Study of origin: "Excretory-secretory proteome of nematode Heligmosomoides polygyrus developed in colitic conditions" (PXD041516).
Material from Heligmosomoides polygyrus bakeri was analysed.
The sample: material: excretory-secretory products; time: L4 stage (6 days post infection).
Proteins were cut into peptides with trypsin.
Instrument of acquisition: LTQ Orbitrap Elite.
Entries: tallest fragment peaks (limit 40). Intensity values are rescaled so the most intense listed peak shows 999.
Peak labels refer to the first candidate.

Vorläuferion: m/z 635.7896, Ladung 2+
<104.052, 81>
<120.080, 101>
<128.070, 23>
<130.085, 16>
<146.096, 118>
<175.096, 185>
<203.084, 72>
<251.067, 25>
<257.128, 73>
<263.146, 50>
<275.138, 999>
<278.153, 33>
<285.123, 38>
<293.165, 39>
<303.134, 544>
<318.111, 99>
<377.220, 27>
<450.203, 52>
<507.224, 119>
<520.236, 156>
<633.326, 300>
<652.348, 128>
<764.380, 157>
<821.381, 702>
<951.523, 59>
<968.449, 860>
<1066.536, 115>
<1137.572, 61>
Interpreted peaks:
275.14 → a2
968.45 → y8
821.38 → y7
303.13 → b2
633.33 → y5
520.24 → y4
507.22 → b4
120.08 → F immonium
104.05 → M immonium
450.20 → b3
285.12 → b2-H2O
128.07 → a1
Ranked matches:
* [+26.0157]-EFFGMLSEER (0.90)
Bond coverage: 5 of 9
Protein: F-BAR domain-containing protein (HPBE_LOCUS9834, A0A3P7ZEG5)
Stretches of unproven order: E1-F2, S7-R10